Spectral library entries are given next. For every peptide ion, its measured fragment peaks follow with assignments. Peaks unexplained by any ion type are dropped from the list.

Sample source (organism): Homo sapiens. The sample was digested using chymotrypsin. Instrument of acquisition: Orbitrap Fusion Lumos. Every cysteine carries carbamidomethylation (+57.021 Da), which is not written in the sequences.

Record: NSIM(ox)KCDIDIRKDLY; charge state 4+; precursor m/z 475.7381
404.239 ... 1.000 (y6^2)
182.081 ... 0.423 (y1)
136.076 ... 0.246 (imm. Y)
529.257 ... 0.160 (y12^3)
173.128 ... 0.144 (int SI-CO)
719.874 ... 0.125 (y11^2)
174.086 ... 0.105 (a2)
518.293 ... 0.103 (y8^2)
201.122 ... 0.098 (int SI)
656.328 ... 0.094 (y10^2 M+1)
567.290 ... 0.085 (y9-NH3^2)
513.312 ... 0.080 (int DIRK)
461.752 ... 0.072 (y7^2)
655.824 ... 0.069 (y10^2)
202.081 ... 0.067 (b2)
183.112 ... 0.062 (int SI-H2O)
596.305 ... 0.062 (y14^3 M+1)
575.803 ... 0.061 (y9^2)
295.165 ... 0.051 (y2)
595.968 ... 0.045 (y14^3)
276.136 ... 0.042 (int M(ox)K)
229.117 ... 0.041 (int DI)
807.473 ... 0.041 (y6)
922.497 ... 0.039 (y7)
395.233 ... 0.034 (y6-H2O^2)
Certainty: secure, 99%